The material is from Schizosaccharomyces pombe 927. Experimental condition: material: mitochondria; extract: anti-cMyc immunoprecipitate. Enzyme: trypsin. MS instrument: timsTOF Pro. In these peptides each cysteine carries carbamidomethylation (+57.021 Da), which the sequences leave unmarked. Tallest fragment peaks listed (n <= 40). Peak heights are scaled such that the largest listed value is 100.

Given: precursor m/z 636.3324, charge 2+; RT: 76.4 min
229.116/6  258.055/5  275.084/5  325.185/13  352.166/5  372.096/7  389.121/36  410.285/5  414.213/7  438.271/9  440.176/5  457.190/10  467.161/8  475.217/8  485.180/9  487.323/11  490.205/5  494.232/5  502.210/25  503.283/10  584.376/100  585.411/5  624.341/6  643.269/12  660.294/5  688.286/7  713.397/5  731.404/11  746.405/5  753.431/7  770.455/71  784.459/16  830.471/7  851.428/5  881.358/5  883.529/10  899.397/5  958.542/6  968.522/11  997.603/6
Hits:
1. CNNLWPNLIK: near certain
Mods: only the fixed ones | Molecular formula: C57H90N16O15S | Calculated monoisotopic mass: 1270.6492 Da | Mass error: +0.8 ppm | Explained intensity: 69% | Taxon: Schizosaccharomyces pombe | Precursor neutral mass: 1270.650 Da
Assignments: 258.055 (b2-NH3), 275.084 (b2), 325.185 (internal PNL), 372.096 (b3-NH3), 389.121 (b3), 414.213 (internal NLW), 438.271 (internal PNLI), 485.180 (b4-NH3), 487.323 (y4), 502.210 (b4), 584.376 (y5), 660.294 (a5), 688.286 (b5), 753.431 (y6-NH3), 770.455 (y6), 881.358 (b7-H2O), 883.529 (y7), 899.397 (b7), 997.603 (y8)